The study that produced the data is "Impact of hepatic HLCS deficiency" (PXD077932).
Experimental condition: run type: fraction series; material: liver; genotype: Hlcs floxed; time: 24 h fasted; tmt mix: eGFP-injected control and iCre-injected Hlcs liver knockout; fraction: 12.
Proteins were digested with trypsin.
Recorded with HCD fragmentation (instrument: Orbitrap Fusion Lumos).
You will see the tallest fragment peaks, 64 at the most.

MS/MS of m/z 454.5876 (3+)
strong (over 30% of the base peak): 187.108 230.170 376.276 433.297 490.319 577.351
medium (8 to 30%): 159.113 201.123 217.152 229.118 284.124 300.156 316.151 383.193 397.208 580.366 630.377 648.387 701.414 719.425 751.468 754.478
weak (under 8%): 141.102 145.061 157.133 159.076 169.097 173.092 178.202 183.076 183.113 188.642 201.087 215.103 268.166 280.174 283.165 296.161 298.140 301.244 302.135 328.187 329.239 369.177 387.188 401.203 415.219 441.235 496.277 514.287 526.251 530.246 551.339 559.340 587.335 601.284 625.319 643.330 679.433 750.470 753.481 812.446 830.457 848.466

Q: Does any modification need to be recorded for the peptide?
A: Yes, the peptide is modified: a TMT 6/10/11-plex tag on K12.

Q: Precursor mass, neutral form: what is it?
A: Neutral mass = 3 × (m/z − 1.00728) = 1360.741 Da.

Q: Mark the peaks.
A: 376.276 y1 +K[TMT6plex] | 188.642 y1²⁺ | 433.297 y2 +G | 217.152 y2²⁺ | 490.319 y3 +G | 577.351 y4 +S | 648.387 y5 +A | 719.425 y6 +A | 848.466 y7 +E | 229.118 b2 +ID | 328.187 b3 +V | 415.219 b4 +S | 514.287 b5 +V | 643.330 b6 +E | 559.340 y4-H2O | 280.174 y4-H2O²⁺ | 630.377 y5-H2O | 701.414 y6-H2O | 830.457 y7-H2O | 397.208 b4-H2O | 496.277 b5-H2O | 625.319 b6-H2O | 201.123 a2 | 145.061 internal SG | 159.076 internal AS | 159.113 internal VS-CO | 169.097 internal VS-H2O | 173.092 internal EA-CO | 183.076 internal EA-H2O | 187.108 internal VS | 201.087 internal EA | 215.103 internal DV | 284.124 internal DVS-H2O | 298.140 internal SVE-H2O | 300.156 internal VEA | 302.135 internal DVS | 316.151 internal SVE | 387.188 internal SVEA | 401.203 internal DVSV | 230.170 whole tag

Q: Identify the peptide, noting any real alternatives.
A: IDVSVEAASGGK[TMT6plex]
Confidence: secure, 99%

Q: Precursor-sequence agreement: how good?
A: Since the calculated m/z is 454.5873, the error works out to +0.6 ppm.

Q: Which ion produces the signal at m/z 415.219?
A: m/z 415.219, ion b4, the first 4 residues (IDVS), charge 1+.

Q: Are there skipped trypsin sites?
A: No site was missed.